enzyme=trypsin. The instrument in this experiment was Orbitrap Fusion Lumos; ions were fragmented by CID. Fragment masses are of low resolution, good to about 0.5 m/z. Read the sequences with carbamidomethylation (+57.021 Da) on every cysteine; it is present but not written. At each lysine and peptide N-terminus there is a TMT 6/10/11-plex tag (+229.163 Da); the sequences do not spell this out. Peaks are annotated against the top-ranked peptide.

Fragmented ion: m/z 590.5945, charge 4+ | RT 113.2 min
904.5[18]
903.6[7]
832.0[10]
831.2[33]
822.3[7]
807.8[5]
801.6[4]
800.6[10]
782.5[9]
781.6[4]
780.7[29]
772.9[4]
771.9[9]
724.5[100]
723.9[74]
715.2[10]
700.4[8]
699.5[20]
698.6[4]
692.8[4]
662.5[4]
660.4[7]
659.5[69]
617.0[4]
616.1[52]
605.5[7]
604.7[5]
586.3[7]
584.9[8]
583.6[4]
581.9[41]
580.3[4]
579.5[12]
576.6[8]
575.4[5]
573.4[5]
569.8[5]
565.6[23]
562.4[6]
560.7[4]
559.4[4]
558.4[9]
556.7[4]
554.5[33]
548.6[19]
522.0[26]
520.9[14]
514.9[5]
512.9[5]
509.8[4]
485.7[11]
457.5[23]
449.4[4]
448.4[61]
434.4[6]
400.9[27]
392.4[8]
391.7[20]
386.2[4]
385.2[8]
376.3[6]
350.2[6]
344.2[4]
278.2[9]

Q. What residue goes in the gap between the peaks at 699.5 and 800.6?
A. Gap 101.1: threonine (T), residue mass 101.0.

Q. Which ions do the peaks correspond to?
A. y(3) 385.2, b(6) 2+ 400.9, b(7) 2+ 457.5, y(11) 3+ 520.9, b(8) 2+ 522.0, y(4) 548.6, y(12) 3+ 554.5, b(9) 2+ 565.6, y(8) 2+ or y(14) 3+ 616.1, y(9) 2+ 659.5, b(5) 699.5, b(5) M+1 700.4, y(10)-H2O 2+ 715.2, y(10) 2+ 723.9, y(11) 2+ 780.7, b(6)-H2O 782.5, b(6) 800.6, b(6) M+1 801.6, y(12) 2+ 831.2

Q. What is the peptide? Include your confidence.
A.
* STPAITLESPDIKYPLR (99%)

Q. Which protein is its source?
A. NADH-cytochrome b5 reductase 3 (CYB5R3, P00387), residues 30 to 46.

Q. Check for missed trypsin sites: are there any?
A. After K13; 1 in total.

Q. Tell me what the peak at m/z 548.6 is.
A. The signal at m/z 548.6 is annotated y(4): the last 4 residues (YPLR), charge 1+.